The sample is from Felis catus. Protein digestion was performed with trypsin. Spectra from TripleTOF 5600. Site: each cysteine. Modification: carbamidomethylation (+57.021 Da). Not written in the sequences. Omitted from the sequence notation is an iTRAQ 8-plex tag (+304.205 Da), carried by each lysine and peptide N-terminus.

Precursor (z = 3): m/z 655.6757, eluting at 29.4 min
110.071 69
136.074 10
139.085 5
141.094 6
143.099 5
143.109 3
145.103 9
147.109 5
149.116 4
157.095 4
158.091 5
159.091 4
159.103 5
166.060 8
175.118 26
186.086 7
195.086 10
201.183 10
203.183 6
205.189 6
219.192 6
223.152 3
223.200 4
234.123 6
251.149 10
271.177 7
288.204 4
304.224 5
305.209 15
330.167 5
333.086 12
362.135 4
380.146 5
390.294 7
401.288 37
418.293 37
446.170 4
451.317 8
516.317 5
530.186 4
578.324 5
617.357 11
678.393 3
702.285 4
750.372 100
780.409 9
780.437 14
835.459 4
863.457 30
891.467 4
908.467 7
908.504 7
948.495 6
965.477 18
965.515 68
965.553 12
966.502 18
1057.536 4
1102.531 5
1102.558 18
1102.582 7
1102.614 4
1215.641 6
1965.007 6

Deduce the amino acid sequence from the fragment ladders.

The precursor's neutral mass is 1964.005 Da, given m/z 655.6757 and charge 3+.

Start at 19.018 (water plus a proton) and follow the y series from the C-terminus:
y1 175.118: +156.100 = R
y2 288.204: +113.086 = L/I
y3 401.288: +113.084 = L/I
y4 516.317: +115.029 = D
y5 617.357: +101.040 = T
y6 780.437: +163.080 = Y
y8 965.515: +185.078 = a gap that fits A + N, or G + Q (order open)
y9 1102.558: +137.043 = H
y10 1215.641: +113.083 = L/I
Taking the last y ion from MH+ leaves 749.37 = a gap that this step does not resolve

b ions: N-terminus first, starting mass one proton (1.007):
b1 418.293: +417.286 = L/I with the terminal +304.21
b2 578.324: +160.031 = C(+57.02)
b4 750.372: +172.048 = a gap that fits D + G (order open)
b5 863.457: +113.085 = L/I
b7 1057.536: +194.079 = a gap that fits G + H (order open)

Joining the ladders at b 1057.536 and y 965.515: 57.03 = G
Joining the ladders at b 1057.536 and y 780.437: 128.05 = Q

Reading, N- to C-terminus: LC{172.048}LHGQYTDLLR (unresolved stretches are given as masses). L is written for L/I.

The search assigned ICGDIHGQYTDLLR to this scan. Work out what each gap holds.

GD accounts for the 172.048 gap (calc. 172.048).
The peptide's calculated mass is 1964.009 Da.

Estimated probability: 99%
Interpreted peaks: Imm-H (110.071), Imm-Y (136.074), y1-NH3+ (158.091), y1+ (175.118), GQ internal (186.086), HG internal (195.086), IH-CO internal (223.152), IH internal (251.149), y2-NH3+ (271.177), y2+ (288.204), tag ion (305.209), TDL internal (330.167), CGD internal (333.086), YTD-H2O internal (362.135), YTD internal (380.146), a1+ (390.294), y3+ (401.288), b1+ (418.293), CGDI internal (446.170), y4+ (516.317), b2+ (578.324), y5+ (617.357), b4+ (750.372), y6+ (780.437), a5+ (835.459), b5+ (863.457), y7-NH3+ (891.467), y7+ (908.467), y8-NH3+ (948.495), y8+ (965.515), b7+ (1057.536), y9+ (1102.558), y10+ (1215.641), parent+ (1965.007)